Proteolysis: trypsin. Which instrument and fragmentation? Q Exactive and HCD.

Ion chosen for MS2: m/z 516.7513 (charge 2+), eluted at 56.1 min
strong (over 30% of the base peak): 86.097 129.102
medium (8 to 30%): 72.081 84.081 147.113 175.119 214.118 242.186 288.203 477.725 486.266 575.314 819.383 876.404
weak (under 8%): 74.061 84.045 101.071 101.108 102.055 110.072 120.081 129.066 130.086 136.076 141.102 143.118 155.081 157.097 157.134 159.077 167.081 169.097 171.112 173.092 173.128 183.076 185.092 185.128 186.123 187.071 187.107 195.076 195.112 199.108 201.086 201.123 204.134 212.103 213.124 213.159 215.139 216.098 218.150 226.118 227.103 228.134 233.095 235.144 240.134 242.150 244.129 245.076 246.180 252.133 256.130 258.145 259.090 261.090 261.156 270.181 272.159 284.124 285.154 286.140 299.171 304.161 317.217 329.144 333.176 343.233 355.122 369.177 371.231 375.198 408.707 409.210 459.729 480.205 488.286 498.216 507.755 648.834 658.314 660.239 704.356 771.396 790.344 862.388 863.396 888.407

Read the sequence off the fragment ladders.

The precursor at m/z 516.7513 with charge 2+ has a neutral mass of 1031.488 Da.

y-ion ladder, read starting at the C-terminus, from H2O plus a proton (19.018):
y1 175.119: +156.101 = R
y2 304.161: +129.042 = E
y3 375.198: +71.037 = A
y4 488.286: +113.088 = L/I
y5 575.314: +87.028 = S
y6 704.356: +129.042 = E
y7 819.383: +115.027 = D
y8 876.404: +57.021 = G
MH+ minus the last y ion: 156.09 = V with the terminal +57.02

The b ladder begins at 1.007 (a proton) and is read from the N-terminus:
b1 157.097: +156.090 = V with the terminal +57.02
b2 214.118: +57.021 = G
b3 329.144: +115.026 = D

Peptide matched to the spectrum: (+57.02)-VGDESLAER, computed mass 1031.488 Da. The ladders do not distinguish L from I.

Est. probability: 85%
Identified fragments: 72.081 [V immonium]; 84.045 [E-H2O immonium]; 86.097 [L/I immonium]; 102.055 [E immonium]; 129.102 [a1]; 157.097 [b1]; 157.134 [internal LA-CO]; 173.092 [internal AE-CO]; 173.128 [internal SL-CO]; 175.119 [y1]; 183.076 [internal AE-H2O]; 185.128 [internal LA]; 186.123 [a2]; 201.086 [internal AE]; 201.123 [internal SL]; 214.118 [b2]; 245.076 [internal DE]; 272.159 [internal SLA]; 304.161 [y2]; 329.144 [b3]; 375.198 [y3]; 488.286 [y4]; 575.314 [y5]; 704.356 [y6]; 819.383 [y7]; 876.404 [y8]